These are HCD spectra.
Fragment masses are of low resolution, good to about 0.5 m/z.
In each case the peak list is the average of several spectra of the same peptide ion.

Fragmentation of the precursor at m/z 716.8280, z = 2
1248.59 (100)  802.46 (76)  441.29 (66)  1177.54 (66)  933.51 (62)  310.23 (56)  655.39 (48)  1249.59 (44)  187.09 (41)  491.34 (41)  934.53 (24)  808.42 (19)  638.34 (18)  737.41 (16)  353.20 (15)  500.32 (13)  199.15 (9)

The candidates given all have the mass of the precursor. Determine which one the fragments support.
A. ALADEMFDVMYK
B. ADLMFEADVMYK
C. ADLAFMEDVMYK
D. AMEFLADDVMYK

A, sequence ALADEMFDVMYK. Ion matches (b and y): 8 for A, 4 for B, 4 for C and 3 for D.

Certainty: 99%
Marked peaks:
ion	m/z
y10	1248.59
y6	802.46
y3	441.29
y9	1177.54
y7	933.51
y2	310.23
y5	655.39
y10 M+1	1249.59
y7 M+1	934.53
y5-NH3	638.34
b4-H2O	353.20
b5	500.32